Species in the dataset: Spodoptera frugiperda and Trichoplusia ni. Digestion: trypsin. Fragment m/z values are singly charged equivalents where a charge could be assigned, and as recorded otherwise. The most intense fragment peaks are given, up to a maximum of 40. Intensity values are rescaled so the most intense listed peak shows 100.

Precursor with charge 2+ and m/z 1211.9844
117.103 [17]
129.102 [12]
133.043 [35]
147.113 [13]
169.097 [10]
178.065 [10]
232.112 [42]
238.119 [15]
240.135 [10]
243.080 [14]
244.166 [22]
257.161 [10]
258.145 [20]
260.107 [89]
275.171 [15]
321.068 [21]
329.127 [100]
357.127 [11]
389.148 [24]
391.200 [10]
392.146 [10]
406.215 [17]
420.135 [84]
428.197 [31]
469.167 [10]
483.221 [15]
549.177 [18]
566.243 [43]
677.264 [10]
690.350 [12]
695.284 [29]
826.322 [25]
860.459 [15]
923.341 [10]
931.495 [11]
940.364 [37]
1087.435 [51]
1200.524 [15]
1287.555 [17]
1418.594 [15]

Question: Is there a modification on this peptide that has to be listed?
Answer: Yes, the peptide has carbamidomethylation on C2, carbamidomethylation on C3 and carbamidomethylation on C16.

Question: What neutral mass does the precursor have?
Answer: The expression (m/z − 1.00728) × 2 evaluates to 2421.954 Da.

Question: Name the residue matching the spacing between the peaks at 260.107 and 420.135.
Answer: The residue matching the gap of 160.028 is cysteine (C) with carbamidomethylation, residue mass 160.031.

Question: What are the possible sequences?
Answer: VC[Carbamidomethyl]C[Carbamidomethyl]VEQNDMSIFNMEC[Carbamidomethyl]MQK
Assignment confidence: 0.99

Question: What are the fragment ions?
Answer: 129.102 -> y1-H2O, 133.043 -> Imm-C(cam), 147.113 -> y1, 232.112 -> a2, 257.161 -> y2-H2O, 258.145 -> y2-NH3, 260.107 -> b2, 275.171 -> y2, 321.068 -> int(C[Carbamidomethyl]C[Carbamidomethyl]), 389.148 -> int(C[Carbamidomethyl]VE), 392.146 -> a3, 406.215 -> y3, 420.135 -> b3, 549.177 -> int(C[Carbamidomethyl]C[Carbamidomethyl]VE), 566.243 -> y4, 695.284 -> y5, 826.322 -> y6, 923.341 -> y7-NH3, 940.364 -> y7, 1087.435 -> y8, 1200.524 -> y9, 1287.555 -> y10, 1418.594 -> y11

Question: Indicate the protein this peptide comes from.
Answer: SOSS complex subunit A homolog (LOC118274269, A0A9R0DC80, Spodoptera frugiperda), residues 900 to 918 (not unique: other genes encoding it, 2).

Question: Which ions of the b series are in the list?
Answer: b2 and b3.